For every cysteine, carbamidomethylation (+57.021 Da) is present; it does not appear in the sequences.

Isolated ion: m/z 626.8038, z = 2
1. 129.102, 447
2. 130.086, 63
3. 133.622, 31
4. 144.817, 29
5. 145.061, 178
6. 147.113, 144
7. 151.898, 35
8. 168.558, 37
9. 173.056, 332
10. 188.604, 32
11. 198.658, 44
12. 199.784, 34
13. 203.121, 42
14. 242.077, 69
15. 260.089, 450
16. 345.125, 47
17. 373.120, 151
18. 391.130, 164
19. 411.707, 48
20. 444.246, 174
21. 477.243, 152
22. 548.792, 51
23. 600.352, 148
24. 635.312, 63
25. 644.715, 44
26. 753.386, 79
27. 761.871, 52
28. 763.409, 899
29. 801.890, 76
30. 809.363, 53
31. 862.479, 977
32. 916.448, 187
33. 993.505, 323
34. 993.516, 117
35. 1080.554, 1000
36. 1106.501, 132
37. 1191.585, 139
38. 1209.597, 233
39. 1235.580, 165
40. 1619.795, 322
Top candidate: [Carbamyl]-ESMVYRPAEK (confidence 90%)
Molecular formula: C53H85N15O18S; Calculated mass: 1251.5918 Da; Mass error: +1.0 ppm; Backbone bonds with an ion: 7 of 9; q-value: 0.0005; Taxon: Trichoplusia ni; Order taken from the database: P7-E9
Annotation:
y1: 147.113
y4: 444.246
y5: 600.352
y6: 763.409
y7: 862.479
y8: 993.516
y9: 1080.554
b1: 173.056
b2: 260.089
b3: 391.130
b6: 809.363
b9: 1106.501
y1-18: 129.102
y1-17: 130.086
b2-18: 242.077
b3-18: 373.120
a1: 145.061

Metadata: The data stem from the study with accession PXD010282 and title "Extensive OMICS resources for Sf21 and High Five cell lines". Organisms in this study: Spodoptera frugiperda and Trichoplusia ni. Sample conditions: strain: High Five; material: cells; extract: tryptic peptides, high pH reversed-phase prefractionated; method: MaxQuant Andromeda peak list, HCD FTMS. Proteins were proteolysed with trypsin. Note that fragments of known charge are reported as if singly charged.